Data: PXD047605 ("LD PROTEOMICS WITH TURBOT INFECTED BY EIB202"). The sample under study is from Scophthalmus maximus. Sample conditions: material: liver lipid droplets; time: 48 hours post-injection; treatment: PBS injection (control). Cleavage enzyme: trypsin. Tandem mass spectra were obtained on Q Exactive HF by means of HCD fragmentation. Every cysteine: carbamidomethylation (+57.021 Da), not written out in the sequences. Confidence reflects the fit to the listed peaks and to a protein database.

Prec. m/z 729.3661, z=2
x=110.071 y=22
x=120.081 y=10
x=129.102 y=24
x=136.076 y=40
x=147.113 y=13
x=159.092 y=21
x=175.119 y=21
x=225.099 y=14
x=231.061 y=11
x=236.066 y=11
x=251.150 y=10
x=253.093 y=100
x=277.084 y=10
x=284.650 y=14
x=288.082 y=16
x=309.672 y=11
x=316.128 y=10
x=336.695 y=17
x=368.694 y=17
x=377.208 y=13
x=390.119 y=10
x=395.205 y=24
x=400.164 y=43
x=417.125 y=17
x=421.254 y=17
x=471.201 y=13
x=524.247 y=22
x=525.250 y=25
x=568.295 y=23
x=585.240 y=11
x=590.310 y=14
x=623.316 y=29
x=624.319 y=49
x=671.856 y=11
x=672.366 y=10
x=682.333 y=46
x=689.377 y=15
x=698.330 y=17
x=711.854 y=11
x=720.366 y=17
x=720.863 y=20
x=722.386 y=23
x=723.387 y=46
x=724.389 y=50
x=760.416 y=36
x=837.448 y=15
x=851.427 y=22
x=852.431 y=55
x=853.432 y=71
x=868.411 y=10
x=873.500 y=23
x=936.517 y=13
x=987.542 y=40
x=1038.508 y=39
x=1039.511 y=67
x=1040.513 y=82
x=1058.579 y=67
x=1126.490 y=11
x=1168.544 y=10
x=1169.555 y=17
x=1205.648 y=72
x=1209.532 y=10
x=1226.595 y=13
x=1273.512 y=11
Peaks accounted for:
175.119: y1
590.310: y5
689.377: y6
760.416: y7
873.500: y8
987.542: y9
1058.579: y10
1205.648: y11
671.856: y12²⁺
253.093: b2
400.164: b3
471.201: b4
585.240: b5
698.330: b6
225.099: a2
720.366: precursor-H2O²⁺
720.863: precursor-NH3²⁺
110.071: immonium H
120.081: immonium F
Top candidate: DHFANLAVNAVMR
Match probability: 0.90
Modified residues: none; Chemical formula: C63H100N20O18S; Theoretical neutral mass: 1456.7245 Da; Precursor mass error: -4.7 ppm; Intensity explained: 34%; Bonds covered: 9 of 12; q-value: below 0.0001; Observed mass: 1456.718 Da; Residues the ladder does not order: N9-M12